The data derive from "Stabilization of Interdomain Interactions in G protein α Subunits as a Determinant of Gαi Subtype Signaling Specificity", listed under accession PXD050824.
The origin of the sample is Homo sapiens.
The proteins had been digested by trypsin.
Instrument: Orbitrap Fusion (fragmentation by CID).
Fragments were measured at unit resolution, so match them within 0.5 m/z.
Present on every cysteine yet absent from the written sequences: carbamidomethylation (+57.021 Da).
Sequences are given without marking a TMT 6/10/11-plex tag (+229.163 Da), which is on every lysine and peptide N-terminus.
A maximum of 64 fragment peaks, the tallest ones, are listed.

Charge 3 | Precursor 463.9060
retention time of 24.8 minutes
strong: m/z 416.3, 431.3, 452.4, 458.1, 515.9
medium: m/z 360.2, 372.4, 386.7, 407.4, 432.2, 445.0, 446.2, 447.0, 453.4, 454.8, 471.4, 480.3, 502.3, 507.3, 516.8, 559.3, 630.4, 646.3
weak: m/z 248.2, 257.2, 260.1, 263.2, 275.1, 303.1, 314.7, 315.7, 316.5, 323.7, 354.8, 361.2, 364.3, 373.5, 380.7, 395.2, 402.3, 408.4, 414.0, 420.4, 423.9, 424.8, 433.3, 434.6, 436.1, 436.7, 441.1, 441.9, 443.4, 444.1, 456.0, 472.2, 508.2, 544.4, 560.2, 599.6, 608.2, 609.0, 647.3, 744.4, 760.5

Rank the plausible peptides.
- SGQQNSQAGQR 99%

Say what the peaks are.
303.1 y2, 360.2 y3, 431.3 y4, 559.3 y5, 646.3 y6, 323.7 y6^2, 760.5 y7, 380.7 y7^2, 445.0 y8^2, 502.3 b3, 630.4 b4, 744.4 b5, 416.3 b6^2, 480.3 b7^2, 515.9 b8^2, 407.4 b6-18^2, 471.4 b7-18^2, 458.1 parent-18^3, 361.2 y3 isotope, 432.2 y4 isotope, 560.2 y5 isotope, 647.3 y6 isotope